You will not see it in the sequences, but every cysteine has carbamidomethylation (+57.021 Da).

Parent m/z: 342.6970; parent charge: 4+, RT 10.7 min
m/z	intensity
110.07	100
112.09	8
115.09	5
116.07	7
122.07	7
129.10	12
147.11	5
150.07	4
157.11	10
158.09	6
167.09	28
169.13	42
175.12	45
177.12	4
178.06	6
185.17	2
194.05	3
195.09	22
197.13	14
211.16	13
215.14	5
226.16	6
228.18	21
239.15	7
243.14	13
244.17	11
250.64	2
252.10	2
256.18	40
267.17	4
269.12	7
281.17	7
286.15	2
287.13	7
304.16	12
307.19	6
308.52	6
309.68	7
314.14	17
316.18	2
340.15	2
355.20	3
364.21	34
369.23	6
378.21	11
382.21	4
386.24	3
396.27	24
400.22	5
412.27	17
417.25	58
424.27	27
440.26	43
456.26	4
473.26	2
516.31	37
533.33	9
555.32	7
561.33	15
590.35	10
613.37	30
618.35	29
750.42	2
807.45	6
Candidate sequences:
1. RVPAHGHPVIER 99%
Modified residues: none; Formula: C60H98N22O15; Calculated monoisotopic mass: 1366.7582 Da; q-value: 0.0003; From protein: Something about silencing protein 10 (UTP3, Q9NQZ2); Location: 289-300; Observed mass: 1366.759 Da; Residues whose order the peaks leave open: R1-V2
Annotation:
110.07	Imm-H
112.09	Imm-R-NH3
157.11	y(1)-H2O
158.09	y(1)-NH3
167.09	internal HG-CO
169.13	internal VP-CO
175.12	y(1)
177.12	b(3)++
195.09	internal HG
197.13	internal VP
228.18	a(2)
239.15	b(2)-NH3
256.18	b(2)
281.17	b(5)++
287.13	y(2)-NH3
304.16	y(2)
307.19	y(5)++
309.68	b(6)++
378.21	b(7)++
396.27	a(4)
400.22	y(3)-NH3
417.25	y(3)
424.27	b(4)
516.31	y(4)
533.33	a(5)
561.33	b(5)
590.35	a(6)
613.37	y(5)
618.35	b(6)
750.42	y(6)
807.45	y(7)

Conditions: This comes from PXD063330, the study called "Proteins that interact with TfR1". Biological source: Homo sapiens. Conditions of this sample: material: cell lysate immunoprecipitate; genotype: stable Flag-TfR1 expression; treatment: anti-Flag pull-down (bait Flag-TfR1); extract: anti-Flag immunoprecipitation, gel-excised tryptic digest. Proteins were subjected to digestion with trypsin. These are HCD spectra acquired on Q Exactive.